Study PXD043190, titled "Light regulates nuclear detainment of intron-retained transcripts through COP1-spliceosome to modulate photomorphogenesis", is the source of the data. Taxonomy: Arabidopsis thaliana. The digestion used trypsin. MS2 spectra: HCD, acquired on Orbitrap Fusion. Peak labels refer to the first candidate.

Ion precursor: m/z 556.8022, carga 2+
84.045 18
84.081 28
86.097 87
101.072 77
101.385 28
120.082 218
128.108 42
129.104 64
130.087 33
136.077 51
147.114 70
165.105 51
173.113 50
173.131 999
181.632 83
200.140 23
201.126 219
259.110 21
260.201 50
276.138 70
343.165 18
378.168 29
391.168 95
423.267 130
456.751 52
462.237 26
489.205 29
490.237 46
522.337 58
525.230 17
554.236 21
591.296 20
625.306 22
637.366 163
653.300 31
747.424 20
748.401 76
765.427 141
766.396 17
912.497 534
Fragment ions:
| m/z | ion |
|---|---|
| 147.114 | y1 +K |
| 260.201 | y2 +L |
| 423.267 | y3 +Y |
| 522.337 | y4 +V |
| 637.366 | y5 +D |
| 765.427 | y6 +Q |
| 912.497 | y7 +F |
| 456.751 | y7²⁺ |
| 201.126 | b2 +TV |
| 129.104 | y1-H2O |
| 130.087 | y1-NH3 |
| 748.401 | y6-NH3 |
| 173.131 | a2 |
| 276.138 | internal-FQ |
| 343.165 | internal-QDV |
| 391.168 | internal-FQD |
| 490.237 | internal-VFQD |
| 84.045 | imm Q-NH3 |
| 84.081 | imm K-NH3 |
| 86.097 | imm L/I |
| 101.072 | imm Q |
| 120.082 | imm F |
| 136.077 | imm Y |
Matches:
1. TVFQDVYLK - 99%
Mods: none
Theoretical neutral mass: 1111.5914 Da
Intensity explained: 86%
Backbone bonds with an ion: 7 of 8
Measured neutral mass: 1111.590 Da
Specificity: one end was not made by the enzyme